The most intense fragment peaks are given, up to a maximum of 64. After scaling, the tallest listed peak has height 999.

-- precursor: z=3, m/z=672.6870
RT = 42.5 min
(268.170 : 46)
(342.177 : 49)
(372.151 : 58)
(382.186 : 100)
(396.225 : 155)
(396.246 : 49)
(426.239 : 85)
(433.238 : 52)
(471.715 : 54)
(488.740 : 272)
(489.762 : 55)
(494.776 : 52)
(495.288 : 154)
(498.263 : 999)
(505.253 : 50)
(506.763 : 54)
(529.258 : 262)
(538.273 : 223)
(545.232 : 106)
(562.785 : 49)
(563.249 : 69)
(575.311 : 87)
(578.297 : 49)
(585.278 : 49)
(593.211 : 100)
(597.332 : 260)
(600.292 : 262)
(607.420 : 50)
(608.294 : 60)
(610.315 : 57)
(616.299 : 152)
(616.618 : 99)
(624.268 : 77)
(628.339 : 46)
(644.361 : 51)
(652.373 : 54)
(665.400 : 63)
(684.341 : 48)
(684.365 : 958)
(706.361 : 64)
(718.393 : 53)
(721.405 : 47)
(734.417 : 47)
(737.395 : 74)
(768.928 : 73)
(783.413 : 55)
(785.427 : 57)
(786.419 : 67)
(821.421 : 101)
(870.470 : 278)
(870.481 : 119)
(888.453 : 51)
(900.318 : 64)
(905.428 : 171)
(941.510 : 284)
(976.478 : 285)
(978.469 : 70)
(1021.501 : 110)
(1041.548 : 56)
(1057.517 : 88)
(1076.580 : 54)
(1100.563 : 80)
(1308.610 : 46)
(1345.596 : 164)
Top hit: AYGSTTPLNAVASVSVPEPR (90%)
PTMs: none
Theoretical neutral mass: 2015.0324 Da
Matched intensity: 47%
From protein: Ribosome-recycling factor (frr, B8GWS0)
Protein positions: 47-66
Measured neutral mass: 2015.039 Da
Stretches of unproven order: A1-T5, P7-N9, S13-V14, P17-R20
Peak annotations: 396.23 -> int(PLNA), 495.29 -> int(PLNAV), 498.26 -> y4, 563.25 -> b6-H2O, 597.33 -> y5, 684.37 -> y6, 718.39 -> y14^2, 768.93 -> y15^2, 870.47 -> y8, 905.43 -> b9, 941.51 -> y9, 976.48 -> b10, 1057.52 -> b11-H2O

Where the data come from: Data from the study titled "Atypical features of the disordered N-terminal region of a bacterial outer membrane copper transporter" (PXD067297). Sample from Caulobacter vibrioides NA1000. Recorded for this sample: strain: NA1000; medium: PYE. enzyme=trypsin. MS used: timsTOF Pro.